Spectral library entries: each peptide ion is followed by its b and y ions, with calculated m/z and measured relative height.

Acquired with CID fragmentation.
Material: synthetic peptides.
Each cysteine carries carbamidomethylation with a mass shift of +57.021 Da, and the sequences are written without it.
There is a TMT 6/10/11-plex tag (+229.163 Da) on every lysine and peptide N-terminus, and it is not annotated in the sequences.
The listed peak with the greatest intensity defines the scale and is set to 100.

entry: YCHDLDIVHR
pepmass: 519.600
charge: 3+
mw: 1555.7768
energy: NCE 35
masses: [175.119, 312.178, 345.665, 376.724, 393.234, 403.179, 411.246, 434.238, 459.721, 502.767, 524.330, 553.264, 573.776, 623.310, 639.357, 690.323, 691.840, 752.441, 805.350, 867.468, 1245.614]
heights: [4, 4, 12, 4, 2, 100, 14, 3, 16, 3, 7, 9, 10, 4, 26, 6, 7, 16, 4, 9, 1]
assignment: ["y1", "y2", "b3²⁺", "y6²⁺", "b1", "b4²⁺", "y3", "y7²⁺", "b5²⁺", "y8²⁺", "y4", "b2", "b7²⁺", "b8²⁺", "y5", "b3", "b9²⁺", "y6", "b4", "y7", "b8"]

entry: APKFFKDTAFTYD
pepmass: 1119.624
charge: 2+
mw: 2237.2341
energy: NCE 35
masses: [703.960, 717.309, 742.369, 755.518, 761.473, 811.997, 847.516, 902.586, 920.998, 969.524, 971.574, 1049.655, 1053.106, 1189.594, 1336.662, 1406.913, 1483.731, 1521.940, 1938.041]
heights: [9, 1, 1, 3, 100, 11, 35, 7, 38, 56, 21, 4, 17, 3, 3, 2, 3, 4, 7]
assignment: ["b6²⁺", "y6", "y10²⁺", "b3", "b7²⁺", "b8²⁺", "b9²⁺", "b4", "y11²⁺", "y12²⁺", "b11²⁺", "b5", "b12²⁺", "y8", "y9", "b6", "y10", "b7", "y12"]

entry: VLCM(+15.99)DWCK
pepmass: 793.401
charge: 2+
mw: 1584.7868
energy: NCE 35
masses: [329.239, 442.323, 722.386, 864.416, 1257.563]
heights: [14, 14, 100, 57, 29]
assignment: ["b1", "b2", "y3", "b5", "y7"]